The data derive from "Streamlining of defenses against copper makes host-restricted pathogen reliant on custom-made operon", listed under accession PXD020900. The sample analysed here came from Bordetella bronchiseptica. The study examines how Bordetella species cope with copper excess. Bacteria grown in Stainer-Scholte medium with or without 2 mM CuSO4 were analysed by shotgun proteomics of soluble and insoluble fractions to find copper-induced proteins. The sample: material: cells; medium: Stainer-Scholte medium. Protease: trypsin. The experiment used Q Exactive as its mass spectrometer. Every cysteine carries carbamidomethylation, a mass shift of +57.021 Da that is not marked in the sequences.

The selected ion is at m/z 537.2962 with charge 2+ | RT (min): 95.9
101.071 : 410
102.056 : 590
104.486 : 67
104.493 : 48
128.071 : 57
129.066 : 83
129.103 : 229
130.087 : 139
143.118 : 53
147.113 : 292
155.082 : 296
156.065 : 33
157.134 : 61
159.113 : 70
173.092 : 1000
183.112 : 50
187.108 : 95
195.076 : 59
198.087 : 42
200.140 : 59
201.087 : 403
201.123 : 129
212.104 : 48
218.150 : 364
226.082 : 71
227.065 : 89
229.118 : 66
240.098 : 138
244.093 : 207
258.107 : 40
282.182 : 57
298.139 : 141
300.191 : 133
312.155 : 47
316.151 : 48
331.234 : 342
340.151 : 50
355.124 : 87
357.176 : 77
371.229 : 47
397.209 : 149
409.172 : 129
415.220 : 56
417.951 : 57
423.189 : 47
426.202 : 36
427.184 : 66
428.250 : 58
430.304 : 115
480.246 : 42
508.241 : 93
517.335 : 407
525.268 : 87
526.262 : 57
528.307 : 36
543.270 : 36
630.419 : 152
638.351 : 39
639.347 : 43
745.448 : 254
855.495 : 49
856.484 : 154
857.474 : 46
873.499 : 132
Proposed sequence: AEQDISVLAK (very high, 99%)
Mods: none; Formula: C46H80N12O17; Monoisotopic mass: 1072.5764 Da; Precursor mass error: +1.3 ppm; Matched intensity: 75%; From protein: Adenosylhomocysteinase (ahcY, Q7WQX5); Position in protein: 151-160; Protein's organism: Bordetella bronchiseptica
Interpreted peaks: 147.113 is y1 | 218.150 is y2 | 331.234 is y3 | 430.304 is y4 | 517.335 is y5 | 630.419 is y6 | 745.448 is y7 | 873.499 is y8 | 201.087 is b2 | 129.103 is y1-18 | 130.087 is y1-17 | 200.140 is y2-18 | 201.123 is y2-17 | 855.495 is y8-18 | 856.484 is y8-17 | 428.250 is y8-18^2+ | 173.092 is a2 | 159.113 is SV-28 internal | 187.108 is SV internal | 229.118 is DI internal | 240.098 is EQ-18 internal | 244.093 is QD internal | 258.107 is EQ internal | 282.182 is ISV-18 internal | 298.139 is DIS-18 internal | 300.191 is ISV internal | 316.151 is DIS internal | 357.176 is QDI internal | 371.229 is SVLA internal | 415.220 is DISV internal | 101.071 is imm(Q) | 102.056 is imm(E)